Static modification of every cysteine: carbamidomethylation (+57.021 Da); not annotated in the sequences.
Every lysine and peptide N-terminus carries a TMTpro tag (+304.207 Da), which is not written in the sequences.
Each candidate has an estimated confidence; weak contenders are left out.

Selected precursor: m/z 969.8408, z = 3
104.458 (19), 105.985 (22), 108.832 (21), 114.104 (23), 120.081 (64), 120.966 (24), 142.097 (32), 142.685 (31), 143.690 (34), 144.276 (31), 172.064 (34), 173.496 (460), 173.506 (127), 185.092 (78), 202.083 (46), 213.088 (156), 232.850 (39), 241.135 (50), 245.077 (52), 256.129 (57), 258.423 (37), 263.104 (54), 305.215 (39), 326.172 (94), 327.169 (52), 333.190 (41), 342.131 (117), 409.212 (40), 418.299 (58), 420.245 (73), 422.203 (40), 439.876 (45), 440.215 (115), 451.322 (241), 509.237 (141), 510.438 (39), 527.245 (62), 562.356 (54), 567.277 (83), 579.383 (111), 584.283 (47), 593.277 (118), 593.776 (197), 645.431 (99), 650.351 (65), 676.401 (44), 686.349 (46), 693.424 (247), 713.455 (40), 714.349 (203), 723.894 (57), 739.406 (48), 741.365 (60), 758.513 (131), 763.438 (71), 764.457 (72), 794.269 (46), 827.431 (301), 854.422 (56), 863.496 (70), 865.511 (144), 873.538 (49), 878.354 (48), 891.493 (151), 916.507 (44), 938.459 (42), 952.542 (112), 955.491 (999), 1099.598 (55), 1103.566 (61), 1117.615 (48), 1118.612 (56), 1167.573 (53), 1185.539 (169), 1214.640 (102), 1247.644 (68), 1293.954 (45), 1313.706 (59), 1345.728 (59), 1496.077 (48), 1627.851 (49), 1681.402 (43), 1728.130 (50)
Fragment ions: {"y1": 451.322, "y2": 579.383, "y3": 693.424, "y4": 764.457, "y5": 865.511, "y6": 952.542, "y7": 1099.598, "y8": 1214.640, "y9": 1313.706, "y12": 1627.851, "b1": 420.245, "b2": 567.277, "b3": 714.349, "b4": 827.431, "b5": 955.491, "b7": 1167.573, "y2-NH3": 562.356, "y3-NH3": 676.401, "b3-CH4SO": 650.351, "b4-CH4SO": 763.438, "b5-CH4SO": 891.493, "b5-NH3": 938.459, "b7-CH4SO": 1103.566, "a3": 686.349, "PD-CO internal": 185.092, "NS internal": 202.083, "PD internal": 213.088, "DF internal": 263.104, "PDL internal": 326.172, "PDLN internal": 440.215, "PDLNS internal": 527.245, "imm F": 120.081, "intact tag": 305.215}
Match: DM[Oxidation]FLQPDLNSLVDFSTANQK (very strong)
Precursor error: +0.8 ppm
Bonds covered: 16 of 19
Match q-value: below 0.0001
Taxon: Mus musculus
Observed mass: 2906.501 Da

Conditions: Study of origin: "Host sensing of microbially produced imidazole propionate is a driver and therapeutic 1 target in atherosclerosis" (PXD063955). Derived from Mus musculus. Protease for the digest: trypsin. Instrument: Orbitrap Fusion, HCD.